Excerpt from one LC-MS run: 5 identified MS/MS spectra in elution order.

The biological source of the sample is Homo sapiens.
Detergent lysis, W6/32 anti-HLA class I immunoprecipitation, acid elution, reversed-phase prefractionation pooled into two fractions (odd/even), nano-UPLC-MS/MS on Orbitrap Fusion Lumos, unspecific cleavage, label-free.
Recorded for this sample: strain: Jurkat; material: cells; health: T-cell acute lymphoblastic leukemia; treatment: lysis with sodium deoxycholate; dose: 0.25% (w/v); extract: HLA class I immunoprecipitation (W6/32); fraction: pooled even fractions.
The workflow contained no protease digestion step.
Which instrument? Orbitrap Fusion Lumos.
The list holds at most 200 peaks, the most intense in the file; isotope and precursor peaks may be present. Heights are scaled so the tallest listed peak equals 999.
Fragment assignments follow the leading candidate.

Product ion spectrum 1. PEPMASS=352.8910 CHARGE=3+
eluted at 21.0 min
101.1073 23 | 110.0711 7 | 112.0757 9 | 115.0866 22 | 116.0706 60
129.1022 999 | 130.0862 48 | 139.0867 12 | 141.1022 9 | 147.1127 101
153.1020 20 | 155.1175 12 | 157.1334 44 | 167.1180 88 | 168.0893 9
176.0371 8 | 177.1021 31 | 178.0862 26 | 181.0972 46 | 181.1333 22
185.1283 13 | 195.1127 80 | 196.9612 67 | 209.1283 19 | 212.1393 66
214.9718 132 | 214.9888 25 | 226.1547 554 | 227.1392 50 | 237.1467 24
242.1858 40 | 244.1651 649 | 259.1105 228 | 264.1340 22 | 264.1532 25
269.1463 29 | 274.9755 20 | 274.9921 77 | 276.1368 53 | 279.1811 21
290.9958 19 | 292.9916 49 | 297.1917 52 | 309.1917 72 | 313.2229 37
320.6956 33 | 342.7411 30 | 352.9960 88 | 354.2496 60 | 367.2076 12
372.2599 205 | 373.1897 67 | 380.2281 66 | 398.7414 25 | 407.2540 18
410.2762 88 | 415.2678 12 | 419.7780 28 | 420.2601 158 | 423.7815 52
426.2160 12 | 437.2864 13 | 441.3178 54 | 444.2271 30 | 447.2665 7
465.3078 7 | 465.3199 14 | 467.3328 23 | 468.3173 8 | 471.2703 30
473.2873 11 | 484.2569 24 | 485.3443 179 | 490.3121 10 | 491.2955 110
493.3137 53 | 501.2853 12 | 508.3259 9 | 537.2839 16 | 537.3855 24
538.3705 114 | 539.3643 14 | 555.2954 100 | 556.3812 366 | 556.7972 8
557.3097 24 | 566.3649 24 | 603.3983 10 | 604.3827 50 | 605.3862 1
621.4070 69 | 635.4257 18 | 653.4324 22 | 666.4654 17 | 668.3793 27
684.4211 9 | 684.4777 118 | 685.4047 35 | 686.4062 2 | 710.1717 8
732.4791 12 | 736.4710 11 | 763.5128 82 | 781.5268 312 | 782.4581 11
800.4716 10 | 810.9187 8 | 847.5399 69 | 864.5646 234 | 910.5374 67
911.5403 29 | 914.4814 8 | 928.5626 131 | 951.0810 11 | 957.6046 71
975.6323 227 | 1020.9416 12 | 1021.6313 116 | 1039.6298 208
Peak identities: a1 at 101.1073, y1-H2O at 129.1022, y1-NH3 at 130.0862, y1 at 147.1127, b2-CH4SO at 212.1393, y2-H2O at 226.1547, y2-NH3 at 227.1392, y2 at 244.1651, b2-NH3 at 259.1105, b2 at 276.1368, int(PKA) at 297.1917, b3-CH4SO at 309.1917, int(KAL) at 313.2229, y6++ at 342.7411, y3-H2O at 354.2496, y3 at 372.2599, b3 at 373.1897, b7-NH3++ at 398.7414, b7++ at 407.2540, int(PKAL) at 410.2762, b4-CH4SO at 437.2864, int(KALK) at 441.3178, int(M[+15.9949]PKA) at 444.2271, b8-NH3++ at 447.2665, y4-H2O at 467.3328, y4-NH3 at 468.3173, a4 at 473.2873, b4-NH3 at 484.2569, y4 at 485.3443, b4 at 501.2853, b5-CH4SO at 508.3259, int(PKALK) at 538.3705, b5-NH3 at 555.2954, y5 at 556.3812, b6-CH4SO at 621.4070, int(PKALKP) at 635.4257, b6-NH3 at 668.3793, y6 at 684.4777, b6 at 685.4047, b6 M+1 at 686.4062, y7 at 781.5268, y8-CH4SO at 864.5646, y8 at 928.5626
Call: KM[+15.9949]PKALKPK
Confidence in the match: 99%
Cleavages seen: 8 of 8 | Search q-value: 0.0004

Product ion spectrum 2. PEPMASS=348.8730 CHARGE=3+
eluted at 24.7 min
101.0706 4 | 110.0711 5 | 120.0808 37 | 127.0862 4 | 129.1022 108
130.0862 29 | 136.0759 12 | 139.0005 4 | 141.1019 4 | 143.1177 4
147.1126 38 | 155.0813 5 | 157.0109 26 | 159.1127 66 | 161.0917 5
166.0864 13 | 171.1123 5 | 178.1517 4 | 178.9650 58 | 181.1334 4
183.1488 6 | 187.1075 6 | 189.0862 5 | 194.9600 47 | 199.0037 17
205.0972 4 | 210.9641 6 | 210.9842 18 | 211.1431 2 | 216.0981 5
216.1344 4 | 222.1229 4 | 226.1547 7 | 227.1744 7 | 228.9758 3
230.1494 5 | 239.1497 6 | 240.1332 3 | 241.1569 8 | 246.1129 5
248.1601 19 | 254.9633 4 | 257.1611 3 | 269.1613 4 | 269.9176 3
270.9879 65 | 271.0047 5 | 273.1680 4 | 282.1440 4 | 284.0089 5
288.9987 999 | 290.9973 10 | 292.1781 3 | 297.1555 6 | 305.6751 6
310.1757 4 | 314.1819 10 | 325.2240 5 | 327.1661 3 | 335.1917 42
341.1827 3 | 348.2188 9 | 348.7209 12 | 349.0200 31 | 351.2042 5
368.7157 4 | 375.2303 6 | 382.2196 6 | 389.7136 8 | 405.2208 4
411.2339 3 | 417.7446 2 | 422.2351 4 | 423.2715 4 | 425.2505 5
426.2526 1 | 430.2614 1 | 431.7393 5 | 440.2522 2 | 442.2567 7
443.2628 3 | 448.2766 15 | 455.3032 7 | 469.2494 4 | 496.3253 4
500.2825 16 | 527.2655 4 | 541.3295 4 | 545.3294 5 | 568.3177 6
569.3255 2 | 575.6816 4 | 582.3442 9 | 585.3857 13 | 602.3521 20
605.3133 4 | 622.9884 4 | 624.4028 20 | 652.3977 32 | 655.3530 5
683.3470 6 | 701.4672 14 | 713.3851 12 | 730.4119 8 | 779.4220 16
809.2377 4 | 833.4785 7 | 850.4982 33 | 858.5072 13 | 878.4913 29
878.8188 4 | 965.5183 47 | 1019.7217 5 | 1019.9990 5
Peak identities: Q immonium at 101.0706, y1-H2O at 129.1022, y1-NH3 at 130.0862, y1 at 147.1126, a2 at 159.1127, b2 at 187.1075, y2-H2O at 230.1494, y2 at 248.1601, y5++ at 273.1680, y3 at 335.1917, b4-H2O at 425.2505, b4-H2O M+1 at 426.2526, y4-H2O at 430.2614, y4 at 448.2766, b5 at 500.2825, y5 at 545.3294, y6 at 602.3521, y7-NH3 at 713.3851, y7 at 730.4119, y8 at 858.5072
Call: SVKQGPISTK
Confidence in the match: 90%
Cleavages seen: 8 of 9 | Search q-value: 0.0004

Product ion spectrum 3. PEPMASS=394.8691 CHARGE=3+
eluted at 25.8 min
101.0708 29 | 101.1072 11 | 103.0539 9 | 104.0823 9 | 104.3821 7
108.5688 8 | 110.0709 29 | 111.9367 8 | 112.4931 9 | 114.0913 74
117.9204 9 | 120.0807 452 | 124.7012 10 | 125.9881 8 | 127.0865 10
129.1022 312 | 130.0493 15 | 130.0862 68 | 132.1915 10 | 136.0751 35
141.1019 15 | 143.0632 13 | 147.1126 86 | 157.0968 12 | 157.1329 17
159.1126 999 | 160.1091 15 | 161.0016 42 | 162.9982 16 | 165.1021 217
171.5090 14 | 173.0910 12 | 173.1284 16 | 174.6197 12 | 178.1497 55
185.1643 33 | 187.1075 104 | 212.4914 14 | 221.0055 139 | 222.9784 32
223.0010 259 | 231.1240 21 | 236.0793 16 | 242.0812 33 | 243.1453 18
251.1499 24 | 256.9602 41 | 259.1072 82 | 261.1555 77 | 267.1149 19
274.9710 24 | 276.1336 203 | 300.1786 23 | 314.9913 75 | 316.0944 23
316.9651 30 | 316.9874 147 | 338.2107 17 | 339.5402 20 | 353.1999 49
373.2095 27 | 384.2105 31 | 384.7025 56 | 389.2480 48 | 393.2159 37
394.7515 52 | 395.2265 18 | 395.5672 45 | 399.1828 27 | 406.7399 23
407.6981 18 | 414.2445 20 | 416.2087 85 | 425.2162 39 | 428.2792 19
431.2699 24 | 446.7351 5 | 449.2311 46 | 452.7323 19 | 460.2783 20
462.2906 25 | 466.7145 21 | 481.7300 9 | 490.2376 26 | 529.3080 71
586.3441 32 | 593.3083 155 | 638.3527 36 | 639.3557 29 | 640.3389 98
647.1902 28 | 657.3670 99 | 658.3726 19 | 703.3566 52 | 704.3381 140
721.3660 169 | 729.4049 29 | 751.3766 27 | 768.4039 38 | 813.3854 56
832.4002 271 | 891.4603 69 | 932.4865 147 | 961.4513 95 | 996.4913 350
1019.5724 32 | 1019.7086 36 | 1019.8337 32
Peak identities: Q immonium at 101.0708, K immonium at 101.1072, F immonium at 120.0807, y1-H2O at 129.1022, y1-NH3 at 130.0862, y1 at 147.1126, a2 at 159.1126, b2 at 187.1075, y2-H2O at 243.1453, y2 at 261.1555, int(FQ) at 276.1336, y3 at 389.2480, y7-CH4SO++ at 393.2159, y7++ at 425.2162, y8-NH3++ at 490.2376, y5-CH4SO at 529.3080, y5 at 593.3083, y6-CH4SO at 657.3670, y6-CH4SO M+1 at 658.3726, y6-NH3 at 704.3381, y6 at 721.3660, y7-NH3 at 832.4002, y8 at 996.4913
Call: SVFQQGM[+15.9949]KNK
Confidence in the match: 99%
Cleavages seen: 7 of 9 | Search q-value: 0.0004

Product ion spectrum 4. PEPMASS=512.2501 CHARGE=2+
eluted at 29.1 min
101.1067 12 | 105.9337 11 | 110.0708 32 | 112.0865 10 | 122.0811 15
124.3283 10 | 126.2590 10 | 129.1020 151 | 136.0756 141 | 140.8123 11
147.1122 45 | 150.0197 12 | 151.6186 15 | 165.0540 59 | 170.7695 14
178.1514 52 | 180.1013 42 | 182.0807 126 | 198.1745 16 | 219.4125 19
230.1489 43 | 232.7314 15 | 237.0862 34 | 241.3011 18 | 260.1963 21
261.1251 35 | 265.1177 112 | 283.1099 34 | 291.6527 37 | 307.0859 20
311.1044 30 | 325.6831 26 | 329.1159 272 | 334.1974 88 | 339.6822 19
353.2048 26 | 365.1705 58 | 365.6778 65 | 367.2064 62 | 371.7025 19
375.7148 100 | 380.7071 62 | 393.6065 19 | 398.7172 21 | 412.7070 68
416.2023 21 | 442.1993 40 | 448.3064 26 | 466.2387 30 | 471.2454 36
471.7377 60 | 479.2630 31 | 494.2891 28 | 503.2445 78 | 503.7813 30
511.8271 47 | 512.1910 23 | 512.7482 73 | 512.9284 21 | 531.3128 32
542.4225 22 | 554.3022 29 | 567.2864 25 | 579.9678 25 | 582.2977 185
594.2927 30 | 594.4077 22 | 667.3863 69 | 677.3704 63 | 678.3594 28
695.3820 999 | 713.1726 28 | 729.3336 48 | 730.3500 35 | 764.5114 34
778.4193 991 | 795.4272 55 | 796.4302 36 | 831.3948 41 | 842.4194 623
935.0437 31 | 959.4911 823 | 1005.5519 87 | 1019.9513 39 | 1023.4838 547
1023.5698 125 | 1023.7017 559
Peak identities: a1 at 101.1067, H immonium at 110.0708, Y immonium at 136.0756, y1 at 182.0807, b2 at 230.1489, y2-CH4SO at 265.1177, b6++ at 291.6527, y2-H2O at 311.1044, y2 at 329.1159, b7-NH3++ at 339.6822, b3 at 367.2064, b8-H2O++ at 412.7070, y3 at 442.1993, precursor-H2O++ at 503.2445, a6 at 554.3022, b6 at 582.2977, a7 at 667.3863, b7-H2O at 677.3704, b7-NH3 at 678.3594, b7 at 695.3820, y7-CH4SO at 730.3500, b8-CH4SO at 778.4193, y8-CH4SO at 831.3948, b8 at 842.4194, precursor at 1023.4838
Call: KTHSGALM[+15.9949]Y
Confidence in the match: 99%
Cleavages seen: 5 of 8 | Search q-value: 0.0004

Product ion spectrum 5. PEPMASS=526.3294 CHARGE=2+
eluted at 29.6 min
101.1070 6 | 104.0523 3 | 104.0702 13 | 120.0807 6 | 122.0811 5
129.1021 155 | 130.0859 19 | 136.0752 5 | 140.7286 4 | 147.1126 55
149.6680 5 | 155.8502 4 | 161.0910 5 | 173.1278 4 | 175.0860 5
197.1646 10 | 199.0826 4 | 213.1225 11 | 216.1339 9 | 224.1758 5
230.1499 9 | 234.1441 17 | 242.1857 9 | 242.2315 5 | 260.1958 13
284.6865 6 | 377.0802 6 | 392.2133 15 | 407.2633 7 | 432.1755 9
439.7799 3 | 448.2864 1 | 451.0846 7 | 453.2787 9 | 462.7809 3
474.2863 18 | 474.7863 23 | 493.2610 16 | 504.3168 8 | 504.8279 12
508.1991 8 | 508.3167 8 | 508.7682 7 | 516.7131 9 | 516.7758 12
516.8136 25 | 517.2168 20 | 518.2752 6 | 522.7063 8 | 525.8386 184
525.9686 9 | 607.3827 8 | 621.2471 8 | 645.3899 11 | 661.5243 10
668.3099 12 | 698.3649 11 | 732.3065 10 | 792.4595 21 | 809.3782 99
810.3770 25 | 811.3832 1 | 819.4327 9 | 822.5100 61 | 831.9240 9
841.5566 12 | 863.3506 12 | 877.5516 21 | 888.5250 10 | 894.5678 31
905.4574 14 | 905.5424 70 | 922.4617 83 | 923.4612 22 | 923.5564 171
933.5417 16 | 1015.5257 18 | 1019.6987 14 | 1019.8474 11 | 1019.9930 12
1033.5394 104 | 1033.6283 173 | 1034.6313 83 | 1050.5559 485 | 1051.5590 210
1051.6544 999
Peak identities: a1 at 101.1070, F immonium at 120.0807, y1-H2O at 129.1021, y1-NH3 at 130.0859, y1 at 147.1126, b2-NH3 at 213.1225, b2 at 230.1499, y2-H2O at 242.1857, y2 at 260.1958, y3 at 407.2633, b8++ at 453.2787, y5 at 607.3827, b6 at 645.3899, b7 at 792.4595, y7 at 822.5100, a8 at 877.5516, b8-NH3 at 888.5250, b8 at 905.5424, y8 at 923.5564, precursor at 1051.6544
Call: KTSKSIFLK
Confidence in the match: 90%
Cleavages seen: 6 of 8 | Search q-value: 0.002